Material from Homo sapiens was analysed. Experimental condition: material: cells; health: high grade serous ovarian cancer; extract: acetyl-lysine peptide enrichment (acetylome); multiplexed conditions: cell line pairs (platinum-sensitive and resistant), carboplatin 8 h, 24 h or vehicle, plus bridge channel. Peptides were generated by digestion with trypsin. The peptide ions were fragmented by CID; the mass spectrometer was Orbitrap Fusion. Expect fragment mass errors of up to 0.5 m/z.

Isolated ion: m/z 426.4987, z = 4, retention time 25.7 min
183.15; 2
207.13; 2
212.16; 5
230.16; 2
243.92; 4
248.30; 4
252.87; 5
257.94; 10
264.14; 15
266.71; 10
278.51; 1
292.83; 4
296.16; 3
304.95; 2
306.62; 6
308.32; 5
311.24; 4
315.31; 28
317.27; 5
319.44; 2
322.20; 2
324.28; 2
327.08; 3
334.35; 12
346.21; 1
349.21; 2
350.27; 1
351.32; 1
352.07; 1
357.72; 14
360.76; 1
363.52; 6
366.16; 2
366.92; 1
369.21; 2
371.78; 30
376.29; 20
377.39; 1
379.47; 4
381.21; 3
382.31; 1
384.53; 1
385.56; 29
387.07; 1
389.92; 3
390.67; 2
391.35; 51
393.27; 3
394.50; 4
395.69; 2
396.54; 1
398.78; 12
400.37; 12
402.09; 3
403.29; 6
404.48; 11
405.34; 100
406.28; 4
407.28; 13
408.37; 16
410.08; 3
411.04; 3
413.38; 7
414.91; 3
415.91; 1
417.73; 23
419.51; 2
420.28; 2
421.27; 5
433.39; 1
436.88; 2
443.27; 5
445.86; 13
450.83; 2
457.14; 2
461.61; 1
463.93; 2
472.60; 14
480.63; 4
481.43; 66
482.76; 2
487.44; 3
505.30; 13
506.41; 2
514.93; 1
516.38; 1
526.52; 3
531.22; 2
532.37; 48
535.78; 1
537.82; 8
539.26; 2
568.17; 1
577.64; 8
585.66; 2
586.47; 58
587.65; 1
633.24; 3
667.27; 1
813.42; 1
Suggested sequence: (tmt)-SSQPLASK(ac)QEK(tmt) - 0.99
Mods: a TMT 6/10/11-plex tag on the N-terminus, acetylation on K8 and a TMT 6/10/11-plex tag on K11 | Calculated monoisotopic mass: 1701.9667 Da | Mass error: -0.6 ppm | Matched intensity: 45% | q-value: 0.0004 | Source protein: High mobility group protein HMG-I/HMG-Y (HMGA1, P17096) | Neutral mass: 1701.966 Da
Matched peaks:
  376.29 y(1)
  505.30 y(2)
  445.86 y(5)^2
  481.43 y(6)^2
  537.82 y(7)^2
  586.47 y(8)^2
  391.35 y(8)^3
  404.48 b(2)
  532.37 b(3)
  266.71 b(3)^2
  371.78 b(5)^2
  407.28 b(6)^2
  315.31 b(4)^2 or y(6)-H2O^3
  377.39 y(1)+i
  506.41 y(2)+i